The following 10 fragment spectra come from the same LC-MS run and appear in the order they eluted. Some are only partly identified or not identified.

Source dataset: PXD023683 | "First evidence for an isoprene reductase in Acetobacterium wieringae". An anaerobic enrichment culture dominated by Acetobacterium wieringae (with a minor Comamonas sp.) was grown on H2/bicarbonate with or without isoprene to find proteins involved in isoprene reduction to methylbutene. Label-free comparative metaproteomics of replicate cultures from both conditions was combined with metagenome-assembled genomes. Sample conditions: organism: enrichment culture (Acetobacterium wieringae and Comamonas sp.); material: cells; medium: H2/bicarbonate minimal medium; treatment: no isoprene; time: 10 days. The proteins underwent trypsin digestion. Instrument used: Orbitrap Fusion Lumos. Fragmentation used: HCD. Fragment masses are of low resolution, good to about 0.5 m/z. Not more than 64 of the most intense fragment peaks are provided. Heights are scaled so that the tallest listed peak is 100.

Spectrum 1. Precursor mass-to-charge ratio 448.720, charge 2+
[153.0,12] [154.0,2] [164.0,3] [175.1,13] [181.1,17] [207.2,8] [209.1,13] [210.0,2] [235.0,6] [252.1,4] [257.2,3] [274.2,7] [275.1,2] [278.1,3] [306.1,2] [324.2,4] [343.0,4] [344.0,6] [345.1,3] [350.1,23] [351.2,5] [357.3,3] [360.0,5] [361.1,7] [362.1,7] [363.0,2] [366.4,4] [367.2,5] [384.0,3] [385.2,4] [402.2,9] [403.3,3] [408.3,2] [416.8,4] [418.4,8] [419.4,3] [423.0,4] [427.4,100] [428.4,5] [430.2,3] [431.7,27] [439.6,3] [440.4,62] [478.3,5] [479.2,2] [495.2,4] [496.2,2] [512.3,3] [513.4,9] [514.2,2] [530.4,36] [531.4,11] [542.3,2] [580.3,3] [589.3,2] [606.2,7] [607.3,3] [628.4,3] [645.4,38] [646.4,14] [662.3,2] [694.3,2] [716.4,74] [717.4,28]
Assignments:
153.0  a1+
175.1  y1+
181.1  b1+
252.1  b2+
257.2  y2-NH3+
274.2  y2+
367.2  b3+
385.2  y3-NH3+
402.2  y3+
403.3  y3+ iso1
478.3  b4-NH3+
479.2  b4-NH3+ iso1
495.2  b4+
513.4  y4-NH3+
514.2  y4-NH3+ iso1
530.4  y4+
531.4  y4+ iso1
606.2  b5-NH3+
607.3  b5-NH3+ iso1
628.4  y5-NH3+
645.4  y5+
646.4  y5+ iso1
716.4  y6+
717.4  y6+ iso1
Candidate: [Carbamyl]-HADQQVR 0.90
Calculated monoisotopic mass: 895.4260 Da

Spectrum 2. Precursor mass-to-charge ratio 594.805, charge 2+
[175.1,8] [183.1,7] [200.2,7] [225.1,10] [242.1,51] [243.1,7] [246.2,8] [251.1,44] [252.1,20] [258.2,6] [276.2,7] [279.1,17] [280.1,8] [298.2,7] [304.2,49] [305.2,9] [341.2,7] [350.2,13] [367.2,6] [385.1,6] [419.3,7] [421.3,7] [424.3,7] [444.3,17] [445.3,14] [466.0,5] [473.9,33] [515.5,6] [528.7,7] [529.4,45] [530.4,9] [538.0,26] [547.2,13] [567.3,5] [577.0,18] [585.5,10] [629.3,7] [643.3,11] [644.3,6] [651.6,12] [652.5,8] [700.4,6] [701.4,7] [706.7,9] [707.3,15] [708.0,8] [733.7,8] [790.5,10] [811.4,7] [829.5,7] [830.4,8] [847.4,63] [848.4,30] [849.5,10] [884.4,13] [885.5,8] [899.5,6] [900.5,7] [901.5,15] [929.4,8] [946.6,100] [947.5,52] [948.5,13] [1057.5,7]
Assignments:
175.1  y1+
225.1  b2-NH3+
242.1  b2+
304.2  y2+
341.2  b3+
419.3  y3+
424.3  y7++
473.9  y8++
538.0  y9++
547.2  y4+
585.5  prec-H2O++
790.5  y6+
829.5  y7-H2O+
830.4  y7-NH3+
847.4  y7+
848.4  y7+ iso1
884.4  b8+
885.5  b8+ iso1
929.4  y8-NH3+
946.6  y8+
947.5  y8+ iso1
1057.5  y9-NH3+
Candidate: IQVGNEKDER picked at isotope +1 0.99
Calculated monoisotopic mass: 1186.5942 Da

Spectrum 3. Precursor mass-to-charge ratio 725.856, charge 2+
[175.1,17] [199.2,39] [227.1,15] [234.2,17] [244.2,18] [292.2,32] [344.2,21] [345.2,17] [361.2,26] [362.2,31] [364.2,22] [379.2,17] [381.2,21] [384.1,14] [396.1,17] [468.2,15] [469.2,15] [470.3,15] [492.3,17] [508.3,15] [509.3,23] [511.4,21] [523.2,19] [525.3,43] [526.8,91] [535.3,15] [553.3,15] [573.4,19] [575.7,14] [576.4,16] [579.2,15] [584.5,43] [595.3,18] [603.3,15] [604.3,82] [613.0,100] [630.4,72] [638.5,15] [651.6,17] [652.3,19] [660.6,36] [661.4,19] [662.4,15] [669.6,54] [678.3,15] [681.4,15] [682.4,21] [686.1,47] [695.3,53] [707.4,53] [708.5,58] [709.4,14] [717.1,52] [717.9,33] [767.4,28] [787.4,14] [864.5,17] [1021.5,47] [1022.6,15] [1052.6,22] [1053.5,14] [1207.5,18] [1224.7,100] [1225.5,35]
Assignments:
175.1  y1+
199.2  a2+
227.1  b2+
244.2  y2-H2O+
361.2  y3+
381.2  b4-H2O+
384.1  y7++
526.8  y10++
553.3  b6-NH3+
573.4  y5+
584.5  y11++
595.3  b12++
613.0  y12++
630.4  y6+
669.6  y13++
717.1  prec-H2O++
767.4  y7+
1052.6  y10+
1053.5  y10+ iso1
1207.5  y12-NH3+
1224.7  y12+
1225.5  y12+ iso1
Candidate: IIGN[Deamidated]GNNHGPDVSR 0.85 / IIGNGN[Deamidated]NHGPDVSR 0.05
The fragments leave the site open.
Calculated monoisotopic mass: 1449.6961 Da

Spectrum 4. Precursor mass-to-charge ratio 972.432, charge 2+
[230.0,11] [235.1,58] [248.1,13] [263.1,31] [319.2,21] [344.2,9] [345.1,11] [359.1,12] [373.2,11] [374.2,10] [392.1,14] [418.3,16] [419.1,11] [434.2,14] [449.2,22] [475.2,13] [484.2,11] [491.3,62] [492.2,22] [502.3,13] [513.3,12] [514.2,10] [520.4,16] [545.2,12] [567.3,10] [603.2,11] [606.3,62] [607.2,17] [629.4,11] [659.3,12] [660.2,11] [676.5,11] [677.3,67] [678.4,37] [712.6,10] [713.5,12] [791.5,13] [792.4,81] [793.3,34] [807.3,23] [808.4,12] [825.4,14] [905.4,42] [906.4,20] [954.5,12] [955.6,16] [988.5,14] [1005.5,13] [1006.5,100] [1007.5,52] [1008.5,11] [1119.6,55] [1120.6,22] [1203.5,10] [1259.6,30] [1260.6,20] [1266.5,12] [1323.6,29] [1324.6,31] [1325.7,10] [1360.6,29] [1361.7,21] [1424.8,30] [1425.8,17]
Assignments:
235.1  a2+
248.1  y2+
263.1  b2+
319.2  y3+
392.1  b3+
434.2  y4+
449.2  b4+
491.3  y5+
502.3  b5-H2O+
520.4  b5+
603.2  b6-H2O+
606.3  y6+
607.2  y6+ iso1
677.3  y7+
792.4  y8+
793.3  y8+ iso1
807.3  b8-H2O+
808.4  b8-H2O+ iso1
825.4  b8+
905.4  y9+
906.4  y9+ iso1
988.5  y10-H2O+
1006.5  y10+
1007.5  y10+ iso1
1119.6  y11+
1120.6  y11+ iso1
1266.5  y12+
1323.6  y13+
1424.8  y14+
1425.8  y14+ iso1
Candidate: DFEGATGM[Oxidation]ITIDAN[Deamidated]GDATK 0.95
Calculated monoisotopic mass: 1942.8466 Da

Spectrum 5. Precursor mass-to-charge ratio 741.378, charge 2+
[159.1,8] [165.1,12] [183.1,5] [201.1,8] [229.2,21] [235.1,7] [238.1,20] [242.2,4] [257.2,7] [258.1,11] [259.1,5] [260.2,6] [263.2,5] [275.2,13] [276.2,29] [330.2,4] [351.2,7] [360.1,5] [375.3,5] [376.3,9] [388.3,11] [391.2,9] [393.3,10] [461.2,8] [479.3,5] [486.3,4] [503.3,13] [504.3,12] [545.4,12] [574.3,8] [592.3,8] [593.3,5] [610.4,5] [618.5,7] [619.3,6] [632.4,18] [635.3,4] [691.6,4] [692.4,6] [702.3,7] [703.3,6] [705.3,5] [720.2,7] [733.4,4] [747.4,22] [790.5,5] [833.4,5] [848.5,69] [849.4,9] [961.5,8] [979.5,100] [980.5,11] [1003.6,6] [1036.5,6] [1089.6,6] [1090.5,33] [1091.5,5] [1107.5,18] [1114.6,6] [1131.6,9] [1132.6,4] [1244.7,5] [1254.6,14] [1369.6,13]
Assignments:
159.1  immonium W
238.1  b2+
242.2  y2-H2O+
260.2  y2+
351.2  b3+
461.2  b4-H2O+
479.3  b4+
618.5  y5+
691.6  y12++
692.4  b6+
733.4  y6+
790.5  y7+
1003.6  y9+
1036.5  b10+
1114.6  y10-NH3+
1131.6  y10+
1132.6  y10+ iso1
1244.7  y11+
Candidate: [Carbamyl]-GHIQNVGDTAWIK 0.40 / anything else 0.60

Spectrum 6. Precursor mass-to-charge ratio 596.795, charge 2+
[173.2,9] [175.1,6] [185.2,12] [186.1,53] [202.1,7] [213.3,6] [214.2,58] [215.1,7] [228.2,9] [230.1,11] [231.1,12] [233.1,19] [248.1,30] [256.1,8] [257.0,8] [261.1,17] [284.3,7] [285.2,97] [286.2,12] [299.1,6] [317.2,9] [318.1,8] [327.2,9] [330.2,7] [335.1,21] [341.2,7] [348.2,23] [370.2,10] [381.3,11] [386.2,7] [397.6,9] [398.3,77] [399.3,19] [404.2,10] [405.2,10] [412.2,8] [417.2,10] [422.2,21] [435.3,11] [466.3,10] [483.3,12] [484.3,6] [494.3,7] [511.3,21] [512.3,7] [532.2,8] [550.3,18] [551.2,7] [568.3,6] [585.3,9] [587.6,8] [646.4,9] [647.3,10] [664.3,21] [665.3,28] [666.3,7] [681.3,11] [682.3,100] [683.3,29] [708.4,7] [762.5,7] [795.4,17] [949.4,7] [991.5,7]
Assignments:
186.1  a2+
214.2  b2+
230.1  y2-H2O+
231.1  y2-NH3+
248.1  y2+
285.2  b3+
317.2  y3-H2O+
335.1  y3+
370.2  a4+
381.3  b4-NH3+
398.3  b4+
399.3  b4+ iso1
404.2  y4-H2O+
405.2  y4-NH3+
422.2  y4+
494.3  b5-NH3+
511.3  b5+
512.3  b5+ iso1
568.3  y5-NH3+
585.3  y5+
664.3  y6-H2O+
665.3  y6-NH3+
666.3  y6-NH3+ iso1
682.3  y6+
683.3  y6+ iso1
795.4  y7+
Candidate: NVALLPYSSN[Deamidated]N 0.75 / NVALLPYSSNN[Deamidated] 0.20
The fragments leave the site open.

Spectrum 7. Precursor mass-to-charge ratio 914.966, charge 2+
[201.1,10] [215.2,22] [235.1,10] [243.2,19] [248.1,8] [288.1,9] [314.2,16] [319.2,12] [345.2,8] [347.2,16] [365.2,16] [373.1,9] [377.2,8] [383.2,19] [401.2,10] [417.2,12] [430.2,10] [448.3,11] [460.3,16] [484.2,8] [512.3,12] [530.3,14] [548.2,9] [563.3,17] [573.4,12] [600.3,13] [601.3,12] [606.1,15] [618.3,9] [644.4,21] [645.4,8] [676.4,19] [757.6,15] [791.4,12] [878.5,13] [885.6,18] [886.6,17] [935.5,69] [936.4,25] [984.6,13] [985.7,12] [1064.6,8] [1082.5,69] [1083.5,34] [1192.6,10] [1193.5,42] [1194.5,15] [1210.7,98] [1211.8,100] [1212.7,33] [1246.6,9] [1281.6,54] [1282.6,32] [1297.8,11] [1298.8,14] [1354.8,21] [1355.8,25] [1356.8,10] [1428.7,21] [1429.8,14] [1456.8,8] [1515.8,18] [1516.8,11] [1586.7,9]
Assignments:
201.1  b2+
345.2  a4+
347.2  y3+
373.1  b4+
460.3  y4+
573.4  y5+
600.3  b7-H2O+
618.3  b7+
644.4  y6+
645.4  y6+ iso1
757.6  y7+
886.6  y8+
1211.8  y11+
1212.7  y11+ iso1
1298.8  y12+
1355.8  y13+
1356.8  y13+ iso1
1456.8  y14+
Candidate: AEGDTGSPEVQ[Deamidated]IALLTAR 0.90
Calculated monoisotopic mass: 1827.9214 Da

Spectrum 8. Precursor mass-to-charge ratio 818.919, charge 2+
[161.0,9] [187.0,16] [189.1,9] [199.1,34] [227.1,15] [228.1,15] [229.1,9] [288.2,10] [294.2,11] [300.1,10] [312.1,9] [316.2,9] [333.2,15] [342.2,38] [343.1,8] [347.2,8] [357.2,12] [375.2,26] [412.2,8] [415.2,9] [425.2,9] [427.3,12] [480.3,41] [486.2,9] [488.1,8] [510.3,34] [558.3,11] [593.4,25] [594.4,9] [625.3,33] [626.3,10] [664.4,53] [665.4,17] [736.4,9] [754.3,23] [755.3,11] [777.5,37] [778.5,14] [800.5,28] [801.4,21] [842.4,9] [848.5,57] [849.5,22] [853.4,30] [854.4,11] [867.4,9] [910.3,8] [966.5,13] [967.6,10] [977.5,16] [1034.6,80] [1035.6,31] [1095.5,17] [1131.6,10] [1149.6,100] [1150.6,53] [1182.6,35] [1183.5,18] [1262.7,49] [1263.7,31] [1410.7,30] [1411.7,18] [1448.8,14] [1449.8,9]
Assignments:
199.1  a2+
227.1  b2+
294.2  y2+
342.2  b3+
427.3  a4+ or y7++
510.3  y4+
625.3  y5+
626.3  y5+ iso1
736.4  y6-H2O+
754.3  y6+
755.3  y6+ iso1
853.4  y7+
854.4  y7+ iso1
966.5  y8+
967.6  y8+ iso1
1095.5  y9+
1182.6  y10+
1183.5  y10+ iso1
1410.7  y12+
1411.7  y12+ iso1
Candidate: LIDLSEIVEN[Deamidated]SEFK 0.99
Calculated monoisotopic mass: 1635.8243 Da

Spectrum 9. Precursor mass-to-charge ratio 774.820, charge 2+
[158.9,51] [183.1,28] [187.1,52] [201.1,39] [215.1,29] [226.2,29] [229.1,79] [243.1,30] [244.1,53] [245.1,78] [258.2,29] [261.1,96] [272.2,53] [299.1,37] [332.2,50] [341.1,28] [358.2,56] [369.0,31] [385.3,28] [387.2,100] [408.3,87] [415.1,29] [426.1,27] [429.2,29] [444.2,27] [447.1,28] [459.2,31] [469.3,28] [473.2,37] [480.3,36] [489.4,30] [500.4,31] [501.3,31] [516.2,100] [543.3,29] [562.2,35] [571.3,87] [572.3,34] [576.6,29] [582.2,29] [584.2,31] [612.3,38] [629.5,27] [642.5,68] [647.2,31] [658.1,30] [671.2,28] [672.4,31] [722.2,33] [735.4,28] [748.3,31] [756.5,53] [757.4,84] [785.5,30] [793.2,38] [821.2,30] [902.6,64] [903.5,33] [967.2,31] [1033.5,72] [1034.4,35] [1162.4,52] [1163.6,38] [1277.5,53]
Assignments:
158.9  b1+
244.1  a2+
261.1  y2+
272.2  b2+
387.2  b3+
408.3  y3+
516.2  b4+
571.3  y4+
572.3  y4+ iso1
582.2  y9++
642.5  y5+
647.2  b5+
902.6  y7+
903.5  y7+ iso1
1033.5  y8+
1034.4  y8+ iso1
1162.4  y9+
1163.6  y9+ iso1
1277.5  y10+
Candidate: [Carbamyl]-DLDEMEMAYFNK 0.90
Calculated monoisotopic mass: 1547.6272 Da

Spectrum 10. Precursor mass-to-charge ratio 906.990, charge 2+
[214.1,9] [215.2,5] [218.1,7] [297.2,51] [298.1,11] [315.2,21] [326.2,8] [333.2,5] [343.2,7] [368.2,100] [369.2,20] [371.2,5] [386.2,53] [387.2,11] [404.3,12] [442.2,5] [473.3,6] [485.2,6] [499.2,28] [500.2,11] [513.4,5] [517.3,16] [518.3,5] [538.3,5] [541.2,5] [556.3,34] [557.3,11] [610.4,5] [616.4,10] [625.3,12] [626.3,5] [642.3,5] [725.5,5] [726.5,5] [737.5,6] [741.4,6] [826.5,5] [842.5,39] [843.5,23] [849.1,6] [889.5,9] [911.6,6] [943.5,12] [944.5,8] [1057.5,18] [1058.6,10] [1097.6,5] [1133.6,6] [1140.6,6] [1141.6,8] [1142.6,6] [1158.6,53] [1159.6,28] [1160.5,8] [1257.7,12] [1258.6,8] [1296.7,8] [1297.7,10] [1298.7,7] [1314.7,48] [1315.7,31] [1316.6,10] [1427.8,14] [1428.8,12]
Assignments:
214.1  b2+
218.1  y2+
297.2  b3-H2O+
315.2  b3+
333.2  y3+
368.2  b4-H2O+
369.2  b4-H2O+ iso1
386.2  b4+
404.3  y4+
499.2  b5+
517.3  y5+
518.3  y5+ iso1
538.3  b6-H2O+
556.3  b6+
557.3  b6+ iso1
616.4  y6+
842.5  y8+
843.5  y8+ iso1
943.5  y9+
944.5  y9+ iso1
1057.5  y10+
1058.6  y10+ iso1
1140.6  y11-H2O+
1141.6  y11-NH3+
1142.6  y11-NH3+ iso1
1158.6  y11+
1159.6  y11+ iso1
1257.7  y12+
1258.6  y12+ iso1
1297.7  y13-NH3+
1298.7  y13-NH3+ iso1
1314.7  y13+
1315.7  y13+ iso1
1427.8  y14+
1428.8  y14+ iso1
Candidate: [Carbamyl]-GLTALGVTNTPEVLADAK 0.85 / anything else 0.15
Calculated monoisotopic mass: 1811.9629 Da